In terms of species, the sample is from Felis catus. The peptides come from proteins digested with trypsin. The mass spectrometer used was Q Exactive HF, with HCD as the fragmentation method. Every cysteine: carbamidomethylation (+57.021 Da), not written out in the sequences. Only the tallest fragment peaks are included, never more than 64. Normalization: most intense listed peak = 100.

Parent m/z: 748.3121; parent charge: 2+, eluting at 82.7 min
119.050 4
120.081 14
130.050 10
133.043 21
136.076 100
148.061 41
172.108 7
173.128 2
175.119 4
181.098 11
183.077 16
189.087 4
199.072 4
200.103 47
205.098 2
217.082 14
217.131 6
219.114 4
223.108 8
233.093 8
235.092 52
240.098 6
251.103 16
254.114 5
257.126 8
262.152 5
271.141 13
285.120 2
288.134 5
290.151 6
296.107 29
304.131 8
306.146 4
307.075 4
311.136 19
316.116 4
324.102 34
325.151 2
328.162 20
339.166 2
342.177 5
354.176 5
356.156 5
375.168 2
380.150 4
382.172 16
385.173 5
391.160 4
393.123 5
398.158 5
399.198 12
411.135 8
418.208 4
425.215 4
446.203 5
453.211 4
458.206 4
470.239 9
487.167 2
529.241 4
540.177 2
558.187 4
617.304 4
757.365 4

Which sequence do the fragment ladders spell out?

Converting the precursor at m/z 748.3121 (2+) to neutral mass gives 1494.610 Da.

Start at 19.018 (water plus a proton) and follow the y series from the C-terminus:
y1 148.061: +129.043 = E
y2 235.092: +87.031 = S
y3 398.158: +163.066 = Y
y4 558.187: +160.029 = C(+57.02)
The whole peptide (MH+) lies 937.43 above the last y ion, matching a gap that this step does not resolve

b series (read from the N-terminus; start 1.007, a proton):
b2 200.103: +199.096 = a mass that would fit A + Q
b3 328.162: +128.059 = Q
b4 399.198: +71.036 = A
b5 470.239: +71.041 = A
b6 617.304: +147.065 = F

Given the precursor mass, the b ion at 617.304 and the y ion at 558.187 break bonds that are 321.13 apart: a gap that this step does not resolve

Together the steps give [gap 199.096]QAAF[gap 321.13]CYSE, with each open stretch written as its mass.

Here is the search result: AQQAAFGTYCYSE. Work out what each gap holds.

Gap 199.096 -> AQ (199.096)
Gap 321.13 -> GTY (321.132)
The whole peptide comes to 1494.609 Da, against 1494.610 measured.

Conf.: 99%
Peak annotations: imm(F) 120.081; y1-H2O 130.050; imm(C(cam)) 133.043; imm(Y) 136.076; y1 148.061; a2 172.108; b2-NH3 183.077; b2 200.103; internal FG 205.098; y2-H2O 217.082; internal AF 219.114; internal YS-CO 223.108; internal YS-H2O 233.093; y2 235.092; internal YS 251.103; internal QQ 257.126; internal QAA 271.141; internal FGT-H2O 288.134; internal AAF 290.151; internal YC-CO 296.107; internal FGT 306.146; b3-NH3 311.136; internal YC 324.102; b3 328.162; b4-NH3 382.172; internal CYS-H2O 393.123; y3 398.158; b4 399.198; internal CYS 411.135; internal QAAF 418.208; b5-NH3 453.211; b5 470.239; internal YCY 487.167; y4-H2O 540.177; y4 558.187; b6 617.304; b8-H2O 757.365